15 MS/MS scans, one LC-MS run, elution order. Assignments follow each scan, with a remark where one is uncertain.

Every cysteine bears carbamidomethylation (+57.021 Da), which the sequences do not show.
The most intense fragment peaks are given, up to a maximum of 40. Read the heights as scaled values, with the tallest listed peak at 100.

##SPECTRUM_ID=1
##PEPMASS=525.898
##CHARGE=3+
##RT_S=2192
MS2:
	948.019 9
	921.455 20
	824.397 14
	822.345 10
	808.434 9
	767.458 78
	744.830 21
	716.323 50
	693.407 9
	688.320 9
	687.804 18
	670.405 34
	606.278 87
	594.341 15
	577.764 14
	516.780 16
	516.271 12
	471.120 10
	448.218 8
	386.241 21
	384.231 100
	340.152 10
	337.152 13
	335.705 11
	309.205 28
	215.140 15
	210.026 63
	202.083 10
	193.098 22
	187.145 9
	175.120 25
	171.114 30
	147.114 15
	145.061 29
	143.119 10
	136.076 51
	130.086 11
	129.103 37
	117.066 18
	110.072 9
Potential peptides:
1. SGGYGSERGGGYGSER	fairly confident
Bond coverage: 7 of 15
Fragment assignments: 606.278 y12++, 136.076 Y immonium, 716.323 y14++, 145.061 b2, 175.120 y1, 744.830 y15++, 687.804 y13++, 117.066 a2, 577.764 y11++, 202.083 b3, 448.218 y4

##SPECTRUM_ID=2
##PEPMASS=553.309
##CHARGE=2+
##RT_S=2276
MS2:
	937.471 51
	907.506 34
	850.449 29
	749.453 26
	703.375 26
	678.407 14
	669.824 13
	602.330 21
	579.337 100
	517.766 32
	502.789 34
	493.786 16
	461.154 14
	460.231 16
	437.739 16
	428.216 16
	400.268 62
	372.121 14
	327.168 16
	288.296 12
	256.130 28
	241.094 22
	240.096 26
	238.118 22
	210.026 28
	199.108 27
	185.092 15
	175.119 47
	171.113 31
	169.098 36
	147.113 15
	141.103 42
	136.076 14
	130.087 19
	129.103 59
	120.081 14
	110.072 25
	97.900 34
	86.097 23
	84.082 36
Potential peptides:
1. TPGTAVPAHVR	confident
Bond coverage: 7 of 10
Fragment assignments: 579.337 y5, 175.119 y1, 907.506 y9, 502.789 y10++, 171.113 a2, 256.130 b3, 199.108 b2, 749.453 y7, 110.072 H immonium, 238.118 b3-H2O, 493.786 y10-H2O++, 327.168 internal PGTA, 428.216 b5, 678.407 y6
Apparently also in the isolation window: APSFTSDPKR/2 at m/z 553.29, with 169.098 b2, 400.268 y3, 602.330 y5, 703.375 y6, 850.449 y7, 937.471 y8

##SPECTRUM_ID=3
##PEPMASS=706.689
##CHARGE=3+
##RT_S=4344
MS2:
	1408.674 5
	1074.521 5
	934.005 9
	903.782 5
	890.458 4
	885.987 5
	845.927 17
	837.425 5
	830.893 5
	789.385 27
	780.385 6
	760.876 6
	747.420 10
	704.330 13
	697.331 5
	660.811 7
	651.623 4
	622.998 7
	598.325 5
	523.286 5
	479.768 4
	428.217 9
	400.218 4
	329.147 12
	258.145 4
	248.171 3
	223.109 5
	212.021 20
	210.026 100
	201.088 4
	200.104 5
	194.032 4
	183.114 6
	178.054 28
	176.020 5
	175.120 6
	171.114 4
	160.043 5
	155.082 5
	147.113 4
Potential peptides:
1. AGAEVIGISGDDSASHKAFASK	fairly confident
Bond coverage: 9 of 21
Fragment assignments: 789.385 y16++, 845.927 y17++, 704.330 y14++, 329.147 b4, 428.217 b5, 660.811 y13++, 760.876 y15++, 780.385 y16-H2O++, 200.104 b3, 598.325 b7, 523.286 y5, 837.425 y17-NH3++, 400.218 a5, 147.113 y1, 258.145 internal GIS

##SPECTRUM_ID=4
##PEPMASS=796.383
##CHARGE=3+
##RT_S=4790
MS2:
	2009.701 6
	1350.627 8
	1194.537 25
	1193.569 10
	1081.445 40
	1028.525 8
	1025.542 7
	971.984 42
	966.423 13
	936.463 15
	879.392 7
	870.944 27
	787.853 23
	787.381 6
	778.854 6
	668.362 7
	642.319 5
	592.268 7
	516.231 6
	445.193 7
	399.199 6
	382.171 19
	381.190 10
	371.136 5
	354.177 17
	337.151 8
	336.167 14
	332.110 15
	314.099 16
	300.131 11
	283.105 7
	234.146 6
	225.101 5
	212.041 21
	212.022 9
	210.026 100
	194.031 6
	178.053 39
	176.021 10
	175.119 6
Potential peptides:
1. DSEIAMGGYQPHHLSHRQPAR	fairly confident
Bond coverage: 6 of 20
Fragment assignments: 971.984 y17++, 870.944 y15++, 314.099 b3-H2O, 936.463 y16++, 332.110 b3, 1028.525 y18++, 668.362 y11++, 445.193 b4, 516.231 b5, 175.119 y1

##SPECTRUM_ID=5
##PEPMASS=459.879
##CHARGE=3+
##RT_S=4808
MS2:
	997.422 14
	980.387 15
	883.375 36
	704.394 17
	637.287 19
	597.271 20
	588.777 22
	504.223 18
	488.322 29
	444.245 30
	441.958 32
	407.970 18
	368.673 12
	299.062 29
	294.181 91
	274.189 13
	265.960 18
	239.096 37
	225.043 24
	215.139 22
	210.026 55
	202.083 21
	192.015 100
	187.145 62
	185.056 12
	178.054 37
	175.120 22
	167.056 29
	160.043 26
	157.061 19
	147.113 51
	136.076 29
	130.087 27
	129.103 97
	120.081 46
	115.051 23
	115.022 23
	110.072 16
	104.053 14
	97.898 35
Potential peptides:
1. SNYRPYGMDFK	fairly confident
Bond coverage: 4 of 10
Fragment assignments: 129.103 y1-H2O, 294.181 y2, 147.113 y1, 120.081 F immonium, 136.076 Y immonium, 130.087 y1-NH3, 588.777 y9++, 202.083 b2, 597.271 y5, 637.287 y10-NH3++, 504.223 b4-NH3, 104.053 M immonium, 185.056 b2-NH3

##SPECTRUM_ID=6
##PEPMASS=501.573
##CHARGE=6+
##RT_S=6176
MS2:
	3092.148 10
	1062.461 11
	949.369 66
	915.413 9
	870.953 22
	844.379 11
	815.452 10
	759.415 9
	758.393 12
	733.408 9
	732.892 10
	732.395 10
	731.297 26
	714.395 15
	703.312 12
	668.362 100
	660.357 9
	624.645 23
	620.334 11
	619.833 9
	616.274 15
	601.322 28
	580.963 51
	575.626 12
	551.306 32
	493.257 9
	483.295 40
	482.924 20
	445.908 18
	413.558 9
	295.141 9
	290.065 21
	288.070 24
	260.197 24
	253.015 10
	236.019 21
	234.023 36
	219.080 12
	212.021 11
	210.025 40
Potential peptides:
1. SMDGARDSEIAMGGYQPHHLSHRQPAR	fairly confident
Bond coverage: 9 of 26
Fragment assignments: 668.362 y11++, 949.369 b9, 580.963 y15+++, 551.306 y9++, 624.645 y16+++, 870.953 y15++, 445.908 y11+++, 219.080 b2, 620.334 y10++ M+1, 1062.461 b10, 732.892 y12++ M+1, 732.395 y12++, 619.833 y10++, 413.558 y10+++

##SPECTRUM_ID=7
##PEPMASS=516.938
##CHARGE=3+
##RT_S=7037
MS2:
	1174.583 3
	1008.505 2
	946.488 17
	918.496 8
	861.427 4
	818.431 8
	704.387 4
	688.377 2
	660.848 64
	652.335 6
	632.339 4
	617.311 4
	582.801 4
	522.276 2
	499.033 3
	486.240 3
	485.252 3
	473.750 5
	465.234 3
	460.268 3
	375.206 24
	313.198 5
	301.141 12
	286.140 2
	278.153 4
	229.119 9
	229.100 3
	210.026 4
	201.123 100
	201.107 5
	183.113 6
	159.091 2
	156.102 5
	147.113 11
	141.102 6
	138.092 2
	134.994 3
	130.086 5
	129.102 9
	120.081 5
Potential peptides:
1. DLGVRFPFNQPMK	confident
Bond coverage: 9 of 12
Fragment assignments: 201.123 a2, 660.848 y11++, 375.206 y3, 147.113 y1, 129.102 y1-H2O, 229.119 b2, 652.335 y11-NH3++, 130.086 y1-NH3, 201.107 internal PM-CO, 313.198 internal GVR, 120.081 F immonium, 861.427 y7, 278.153 y2, 617.311 y5, 582.801 y9++, 632.339 y10++, 229.100 internal PM, 486.240 y4-NH3, 460.268 internal GVRF, 485.252 y4-H2O, 1008.505 y8, 688.377 b6, 286.140 b3

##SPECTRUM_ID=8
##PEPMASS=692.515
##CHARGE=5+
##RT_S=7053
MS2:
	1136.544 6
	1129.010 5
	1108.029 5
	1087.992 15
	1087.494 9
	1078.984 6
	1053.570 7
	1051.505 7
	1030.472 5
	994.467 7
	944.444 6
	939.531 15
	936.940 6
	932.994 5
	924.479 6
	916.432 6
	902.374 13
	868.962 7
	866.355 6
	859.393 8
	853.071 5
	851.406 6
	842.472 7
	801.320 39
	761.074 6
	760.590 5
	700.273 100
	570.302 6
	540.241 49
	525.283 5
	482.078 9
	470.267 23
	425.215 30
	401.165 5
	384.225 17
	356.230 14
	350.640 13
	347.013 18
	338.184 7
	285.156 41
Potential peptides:
1. GLNVWDGFTHRYPEKGGADLGNGDTTCDSYR	fairly confident
Bond coverage: 9 of 30
Fragment assignments: 700.273 y5, 540.241 y4, 285.156 b3, 801.320 y6, 425.215 y3, 384.225 b4, 356.230 a4, 350.640 y5++, 902.374 y7, 338.184 y2, 570.302 b5, 401.165 y6++, 853.071 b24+++

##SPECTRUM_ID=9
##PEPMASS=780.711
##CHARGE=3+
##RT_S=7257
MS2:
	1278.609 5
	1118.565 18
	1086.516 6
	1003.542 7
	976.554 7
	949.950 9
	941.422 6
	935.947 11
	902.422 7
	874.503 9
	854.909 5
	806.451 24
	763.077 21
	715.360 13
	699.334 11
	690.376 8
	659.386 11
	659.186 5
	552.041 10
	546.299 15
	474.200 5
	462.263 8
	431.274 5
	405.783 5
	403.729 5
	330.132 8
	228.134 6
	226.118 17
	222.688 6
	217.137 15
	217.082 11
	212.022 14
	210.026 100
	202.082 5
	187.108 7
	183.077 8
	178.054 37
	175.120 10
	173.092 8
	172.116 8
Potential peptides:
1. MLPQYDEAATDEGIFLDAKGR	fairly confident
Bond coverage: 8 of 20
Fragment assignments: 806.451 y7, 546.299 y5, 217.137 a2, 659.386 y6, 699.334 y19+++, 935.947 y17++, 175.120 y1, 976.554 y9, 431.274 y4, 403.729 y7++

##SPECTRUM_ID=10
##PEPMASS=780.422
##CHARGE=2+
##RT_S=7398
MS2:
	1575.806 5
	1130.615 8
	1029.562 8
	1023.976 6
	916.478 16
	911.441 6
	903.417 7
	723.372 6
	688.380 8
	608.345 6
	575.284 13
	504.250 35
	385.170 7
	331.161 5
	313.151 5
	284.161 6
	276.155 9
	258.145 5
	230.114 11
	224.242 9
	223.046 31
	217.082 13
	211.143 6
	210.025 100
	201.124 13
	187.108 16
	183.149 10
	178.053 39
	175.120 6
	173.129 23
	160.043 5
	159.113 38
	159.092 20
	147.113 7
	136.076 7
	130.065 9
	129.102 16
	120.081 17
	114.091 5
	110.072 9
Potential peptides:
1. SITQTIEVLAPMEK	confident
Bond coverage: 9 of 13
Fragment assignments: 504.250 y4, 173.129 a2, 129.102 y1-H2O, 916.478 y8, 575.284 y5, 201.124 b2, 276.155 y2, 1130.615 y10, 688.380 y6, 1029.562 y9, 147.113 y1, 284.161 b3-H2O, 313.151 internal TQT-H2O, 331.161 internal TQT, 258.145 y2-H2O

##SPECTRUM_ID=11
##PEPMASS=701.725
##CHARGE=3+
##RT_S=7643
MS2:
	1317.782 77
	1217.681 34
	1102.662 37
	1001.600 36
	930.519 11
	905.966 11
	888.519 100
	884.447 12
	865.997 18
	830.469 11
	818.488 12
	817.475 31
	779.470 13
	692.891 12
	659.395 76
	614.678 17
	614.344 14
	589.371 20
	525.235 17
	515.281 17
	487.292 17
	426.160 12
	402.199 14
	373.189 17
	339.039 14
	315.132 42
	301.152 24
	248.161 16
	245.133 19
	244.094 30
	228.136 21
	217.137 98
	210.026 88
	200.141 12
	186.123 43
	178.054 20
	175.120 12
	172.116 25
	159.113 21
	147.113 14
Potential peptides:
1. MLQADQVPLAEKTAVLFTK	fairly confident
Bond coverage: 7 of 18
Fragment assignments: 217.137 a2, 1317.782 y12, 659.395 y12++, 315.132 internal QAD, 589.371 y5-H2O, 245.133 b2, 865.997 y16++, 373.189 b3, 248.161 y2, 147.113 y1, 779.470 y7, 830.469 y15++
Apparently also in the isolation window: GKDTIADIITSIR/2 at m/z 701.90, with 175.120 y1, 186.123 b2, 301.152 b3, 402.199 b4, 515.281 b5, 817.475 y7, 888.519 y8, 1001.600 y9, 1217.681 y11

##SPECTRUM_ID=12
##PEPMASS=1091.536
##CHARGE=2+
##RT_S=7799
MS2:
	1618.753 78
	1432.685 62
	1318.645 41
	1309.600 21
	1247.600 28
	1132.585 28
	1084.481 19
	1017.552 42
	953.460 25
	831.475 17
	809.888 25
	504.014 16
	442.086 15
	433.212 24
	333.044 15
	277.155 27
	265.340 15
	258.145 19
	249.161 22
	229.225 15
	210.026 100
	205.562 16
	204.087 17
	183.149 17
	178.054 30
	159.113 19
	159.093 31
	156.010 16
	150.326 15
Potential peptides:
1. LYSSLWNADDWATRGGLEK	fairly confident
Bond coverage: 8 of 18
Fragment assignments: 1618.753 y14, 1432.685 y13, 1017.552 y9, 1318.645 y12, 159.093 W immonium, 1132.585 y10, 1247.600 y11, 277.155 b2, 953.460 y17++, 809.888 y14++, 433.212 b4-H2O, 249.161 a2, 258.145 y2-H2O, 831.475 y8

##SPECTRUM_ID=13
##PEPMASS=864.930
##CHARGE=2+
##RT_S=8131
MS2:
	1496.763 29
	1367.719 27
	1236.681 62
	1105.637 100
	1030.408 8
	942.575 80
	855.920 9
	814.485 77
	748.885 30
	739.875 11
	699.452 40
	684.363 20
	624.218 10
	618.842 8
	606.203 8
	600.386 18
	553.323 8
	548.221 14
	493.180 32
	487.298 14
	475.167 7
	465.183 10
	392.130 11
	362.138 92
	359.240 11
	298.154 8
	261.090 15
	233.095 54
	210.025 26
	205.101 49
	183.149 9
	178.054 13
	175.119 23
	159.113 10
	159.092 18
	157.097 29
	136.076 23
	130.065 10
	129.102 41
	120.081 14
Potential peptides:
1. TMEMMYKDVIQALR	confident
Bond coverage: 11 of 13
Fragment assignments: 1105.637 y9, 362.138 b3, 942.575 y8, 814.485 y7, 1236.681 y10, 233.095 b2, 205.101 a2, 699.452 y6, 493.180 b4, 748.885 y12++, 1496.763 y12, 1367.719 y11, 136.076 Y immonium, 175.119 y1, 684.363 y11++, 600.386 y5, 261.090 internal ME, 487.298 y4, 392.130 internal MEM, 739.875 y12-H2O++, 359.240 y3, 624.218 b5, 465.183 a4, 855.920 precursor-H2O++, 618.842 y10++, 606.203 b5-H2O, 1030.408 b8, 553.323 y9++, 475.167 b4-H2O

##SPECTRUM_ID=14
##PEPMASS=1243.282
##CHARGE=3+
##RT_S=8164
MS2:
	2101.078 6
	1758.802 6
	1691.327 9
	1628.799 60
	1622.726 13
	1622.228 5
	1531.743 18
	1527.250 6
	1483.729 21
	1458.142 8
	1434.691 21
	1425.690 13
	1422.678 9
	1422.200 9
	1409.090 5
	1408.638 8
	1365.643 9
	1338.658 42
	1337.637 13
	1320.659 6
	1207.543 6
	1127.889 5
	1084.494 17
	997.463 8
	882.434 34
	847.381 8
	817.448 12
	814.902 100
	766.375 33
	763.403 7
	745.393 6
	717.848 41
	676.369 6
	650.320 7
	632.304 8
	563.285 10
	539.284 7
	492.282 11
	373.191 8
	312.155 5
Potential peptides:
1. FSSQLISPPSPLPLDYTQEPPPPGVSNGASLEYSR	tentative
Fragment assignments: 882.434 y8, 1425.690 y27-H2O++, 563.285 b5, 763.403 b7, 650.320 y5-NH3, 2101.078 b19, 676.369 b6, 745.393 b7-H2O

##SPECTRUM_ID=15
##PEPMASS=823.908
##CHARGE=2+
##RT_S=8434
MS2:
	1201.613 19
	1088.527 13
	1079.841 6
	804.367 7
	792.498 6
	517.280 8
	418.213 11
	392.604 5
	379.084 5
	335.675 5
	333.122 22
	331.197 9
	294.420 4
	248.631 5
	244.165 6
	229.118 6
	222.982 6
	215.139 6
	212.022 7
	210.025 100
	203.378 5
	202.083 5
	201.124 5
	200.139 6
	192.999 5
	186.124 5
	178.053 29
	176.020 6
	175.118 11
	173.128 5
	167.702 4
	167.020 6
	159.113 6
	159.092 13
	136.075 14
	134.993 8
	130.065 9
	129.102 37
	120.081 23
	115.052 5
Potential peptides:
1. MSNIIDDVLEWSPK	fairly confident
Bond coverage: 6 of 13
Fragment assignments: 129.102 y1-H2O, 333.122 b3, 1201.613 y10, 1088.527 y9, 159.092 W immonium, 331.197 y3, 517.280 y4, 244.165 y2

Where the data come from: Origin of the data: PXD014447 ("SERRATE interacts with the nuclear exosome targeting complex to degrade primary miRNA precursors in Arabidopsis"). The sample was taken from Arabidopsis thaliana. Flowers ground in liquid nitrogen, lysed, anti-GFP or anti-FLAG magnetic microbead IP (μMACS), elution, trypsin digestion; nanoLC-MS/MS on EASY-nanoLC-1000 with Q Exactive Plus; Mascot/Proline, spectral counting. Proteolysis was carried out with trypsin.